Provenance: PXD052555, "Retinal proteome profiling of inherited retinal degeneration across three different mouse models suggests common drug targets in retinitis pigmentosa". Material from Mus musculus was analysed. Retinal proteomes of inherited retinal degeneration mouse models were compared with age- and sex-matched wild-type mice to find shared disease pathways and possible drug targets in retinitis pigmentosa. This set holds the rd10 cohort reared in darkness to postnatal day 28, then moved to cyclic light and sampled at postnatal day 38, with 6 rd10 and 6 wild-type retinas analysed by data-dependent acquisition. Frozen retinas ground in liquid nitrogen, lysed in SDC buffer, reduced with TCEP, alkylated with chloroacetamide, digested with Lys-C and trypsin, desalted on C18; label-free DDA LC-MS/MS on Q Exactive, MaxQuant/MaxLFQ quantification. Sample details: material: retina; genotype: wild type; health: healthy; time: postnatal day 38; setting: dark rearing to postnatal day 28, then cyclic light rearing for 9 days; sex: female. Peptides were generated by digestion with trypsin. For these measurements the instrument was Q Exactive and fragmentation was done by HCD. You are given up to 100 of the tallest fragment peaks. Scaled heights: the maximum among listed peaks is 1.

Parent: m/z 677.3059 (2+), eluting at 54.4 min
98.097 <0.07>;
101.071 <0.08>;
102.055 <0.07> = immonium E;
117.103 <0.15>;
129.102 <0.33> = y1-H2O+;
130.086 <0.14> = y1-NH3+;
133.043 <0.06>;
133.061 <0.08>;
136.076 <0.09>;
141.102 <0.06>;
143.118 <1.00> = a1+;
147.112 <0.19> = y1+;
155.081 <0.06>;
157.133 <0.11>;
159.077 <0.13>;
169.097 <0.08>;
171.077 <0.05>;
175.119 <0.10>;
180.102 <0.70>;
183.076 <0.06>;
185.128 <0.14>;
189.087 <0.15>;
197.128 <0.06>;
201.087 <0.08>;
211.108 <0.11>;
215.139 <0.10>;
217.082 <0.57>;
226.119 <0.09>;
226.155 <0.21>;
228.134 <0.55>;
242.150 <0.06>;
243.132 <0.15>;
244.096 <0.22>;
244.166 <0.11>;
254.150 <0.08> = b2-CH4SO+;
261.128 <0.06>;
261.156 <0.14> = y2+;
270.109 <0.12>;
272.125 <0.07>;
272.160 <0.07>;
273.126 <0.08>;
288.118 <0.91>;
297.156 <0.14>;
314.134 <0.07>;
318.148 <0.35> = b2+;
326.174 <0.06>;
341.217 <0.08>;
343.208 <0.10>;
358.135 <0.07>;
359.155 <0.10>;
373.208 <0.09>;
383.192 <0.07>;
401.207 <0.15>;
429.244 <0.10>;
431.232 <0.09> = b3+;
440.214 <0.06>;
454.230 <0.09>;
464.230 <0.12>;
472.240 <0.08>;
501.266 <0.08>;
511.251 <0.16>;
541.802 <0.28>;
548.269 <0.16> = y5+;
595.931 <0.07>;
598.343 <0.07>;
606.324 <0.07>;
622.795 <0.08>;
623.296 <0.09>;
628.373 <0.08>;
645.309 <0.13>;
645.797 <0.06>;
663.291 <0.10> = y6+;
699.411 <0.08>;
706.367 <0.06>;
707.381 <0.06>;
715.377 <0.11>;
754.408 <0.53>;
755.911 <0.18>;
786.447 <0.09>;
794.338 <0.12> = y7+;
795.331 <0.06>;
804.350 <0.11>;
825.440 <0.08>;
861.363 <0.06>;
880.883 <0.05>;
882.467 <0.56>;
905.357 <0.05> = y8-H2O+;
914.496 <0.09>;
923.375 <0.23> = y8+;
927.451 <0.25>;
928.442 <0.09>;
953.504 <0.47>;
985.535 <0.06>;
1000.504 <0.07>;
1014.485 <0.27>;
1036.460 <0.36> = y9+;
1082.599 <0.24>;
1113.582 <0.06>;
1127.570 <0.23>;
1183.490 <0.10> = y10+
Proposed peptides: {"(+57.02)-LM(+15.99)IEMDGTENK": "85%"}
Matched intensity: 22%
Order taken from the database: G7-E9